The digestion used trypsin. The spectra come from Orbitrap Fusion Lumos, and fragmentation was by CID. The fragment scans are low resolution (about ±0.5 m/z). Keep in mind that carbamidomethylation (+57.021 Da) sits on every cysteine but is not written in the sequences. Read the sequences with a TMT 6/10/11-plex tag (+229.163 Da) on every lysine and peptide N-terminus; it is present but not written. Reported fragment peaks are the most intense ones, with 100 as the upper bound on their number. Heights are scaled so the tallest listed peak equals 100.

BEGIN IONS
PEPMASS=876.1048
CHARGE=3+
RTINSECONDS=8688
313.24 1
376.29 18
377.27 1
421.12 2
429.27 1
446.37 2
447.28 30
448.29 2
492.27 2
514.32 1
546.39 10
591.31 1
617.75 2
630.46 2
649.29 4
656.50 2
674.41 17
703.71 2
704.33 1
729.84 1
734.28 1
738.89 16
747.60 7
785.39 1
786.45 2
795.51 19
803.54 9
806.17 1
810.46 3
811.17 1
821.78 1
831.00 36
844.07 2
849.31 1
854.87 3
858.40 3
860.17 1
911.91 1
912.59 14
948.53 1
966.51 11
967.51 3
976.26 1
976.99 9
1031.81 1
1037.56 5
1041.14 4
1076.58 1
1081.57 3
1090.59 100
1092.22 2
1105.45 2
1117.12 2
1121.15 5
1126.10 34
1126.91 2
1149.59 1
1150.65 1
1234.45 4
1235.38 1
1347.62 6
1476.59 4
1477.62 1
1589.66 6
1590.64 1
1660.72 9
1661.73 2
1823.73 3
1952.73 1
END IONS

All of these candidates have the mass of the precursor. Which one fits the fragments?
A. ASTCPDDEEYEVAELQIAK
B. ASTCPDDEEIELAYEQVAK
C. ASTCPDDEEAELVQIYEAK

B fits best. Matched b and y ions per candidate: 6 for A, 18 for B and 6 for C.

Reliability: secure
Ion assignments: 376.29 y1, 377.27 y1 M+1, 447.28 y2, 448.29 y2 M+1, 546.39 y3, 617.75 b9(2+), 649.29 b4, 674.41 y4, 738.89 b11(2+), 795.51 b12(2+), 803.54 y5, 831.00 b13(2+), 912.59 b14(2+), 966.51 y6, 967.51 y6 M+1, 976.99 b15(2+), 1037.56 y7, 1041.14 b16(2+), 1081.57 b17-H2O(2+), 1090.59 b17(2+), 1105.45 b8, 1126.10 b18(2+), 1234.45 b9, 1235.38 b9 M+1, 1347.62 b10, 1476.59 b11, 1477.62 b11 M+1, 1589.66 b12, 1590.64 b12 M+1, 1660.72 b13, 1661.73 b13 M+1, 1823.73 b14